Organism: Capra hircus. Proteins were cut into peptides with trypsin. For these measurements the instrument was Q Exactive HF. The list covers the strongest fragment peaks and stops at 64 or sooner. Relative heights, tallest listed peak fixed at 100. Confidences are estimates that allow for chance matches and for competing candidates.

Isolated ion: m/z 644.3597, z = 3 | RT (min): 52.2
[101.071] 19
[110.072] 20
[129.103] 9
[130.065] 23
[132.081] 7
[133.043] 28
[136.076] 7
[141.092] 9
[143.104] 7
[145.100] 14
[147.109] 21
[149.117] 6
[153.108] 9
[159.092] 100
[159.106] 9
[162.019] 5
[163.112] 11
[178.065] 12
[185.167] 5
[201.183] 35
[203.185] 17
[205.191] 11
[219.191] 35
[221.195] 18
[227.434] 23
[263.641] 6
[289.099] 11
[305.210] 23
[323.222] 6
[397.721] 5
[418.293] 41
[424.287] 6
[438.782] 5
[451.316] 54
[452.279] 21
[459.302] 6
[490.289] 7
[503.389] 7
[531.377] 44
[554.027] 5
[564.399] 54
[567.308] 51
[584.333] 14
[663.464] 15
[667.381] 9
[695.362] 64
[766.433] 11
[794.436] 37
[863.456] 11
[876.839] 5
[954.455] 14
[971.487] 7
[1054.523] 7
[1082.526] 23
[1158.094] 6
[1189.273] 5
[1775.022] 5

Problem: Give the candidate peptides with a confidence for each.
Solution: [iTRAQ8plex]-FDQVC[Carbamidomethyl]QWVLK[iTRAQ8plex], probability 0.99

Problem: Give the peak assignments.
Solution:
m/z 101.071: imm. Q
m/z 133.043: imm. C(cam)
m/z 159.092: imm. W
m/z 305.210: whole tag
m/z 424.287: a1
m/z 451.316: y1
m/z 452.279: b1
m/z 564.399: y2
m/z 567.308: b2
m/z 663.464: y3
m/z 667.381: a3
m/z 695.362: b3
m/z 766.433: a4
m/z 794.436: b4
m/z 954.455: b5
m/z 1054.523: a6
m/z 1082.526: b6

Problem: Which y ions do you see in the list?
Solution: y1, y2 and y3.